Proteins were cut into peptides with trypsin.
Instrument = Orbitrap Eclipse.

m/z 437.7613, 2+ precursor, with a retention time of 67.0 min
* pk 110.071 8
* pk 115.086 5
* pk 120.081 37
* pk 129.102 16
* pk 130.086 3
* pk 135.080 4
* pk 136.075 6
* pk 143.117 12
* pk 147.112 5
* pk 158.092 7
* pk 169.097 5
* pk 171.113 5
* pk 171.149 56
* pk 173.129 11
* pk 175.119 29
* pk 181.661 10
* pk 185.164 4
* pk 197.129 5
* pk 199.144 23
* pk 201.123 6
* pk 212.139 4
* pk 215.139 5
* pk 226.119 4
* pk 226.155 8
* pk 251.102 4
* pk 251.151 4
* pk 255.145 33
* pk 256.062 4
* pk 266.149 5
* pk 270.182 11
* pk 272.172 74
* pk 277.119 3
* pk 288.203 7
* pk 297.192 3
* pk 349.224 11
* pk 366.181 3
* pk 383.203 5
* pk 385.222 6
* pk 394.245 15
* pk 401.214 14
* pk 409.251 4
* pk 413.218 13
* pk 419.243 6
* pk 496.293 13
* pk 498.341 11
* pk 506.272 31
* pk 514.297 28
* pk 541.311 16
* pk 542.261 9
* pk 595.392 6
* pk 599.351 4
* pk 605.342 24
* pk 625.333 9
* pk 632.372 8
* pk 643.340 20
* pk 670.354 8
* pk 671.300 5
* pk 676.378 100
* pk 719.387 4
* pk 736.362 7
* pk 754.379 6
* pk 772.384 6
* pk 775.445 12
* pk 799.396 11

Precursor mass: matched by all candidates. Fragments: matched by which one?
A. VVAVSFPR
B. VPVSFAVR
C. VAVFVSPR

A. Matching b and y ions: 9 for A, 3 for B and 6 for C.

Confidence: firm, 99%
Assigned peaks: 120.081 -> F immonium, 143.117 -> VA-CO internal, 158.092 -> y_1-NH3+, 171.113 -> VA internal, 171.149 -> a_2+, 175.119 -> y_1+, 199.144 -> b_2+, 255.145 -> y_2-NH3+, 270.182 -> b_3+, 272.172 -> y_2+, 419.243 -> y_3+, 506.272 -> y_4+, 605.342 -> y_5+, 676.378 -> y_6+, 775.445 -> y_7+
Probable co-eluting peptide: KPPAFEELEPR, charge 3, m/z 438.23; its peaks: 226.155 -> b_2+, 394.245 -> b_4+, 401.214 -> y_3+, 514.297 -> y_4+, 541.311 -> b_5+, 643.340 -> y_5+, 670.354 -> b_6+, 772.384 -> y_6+, 799.396 -> b_7+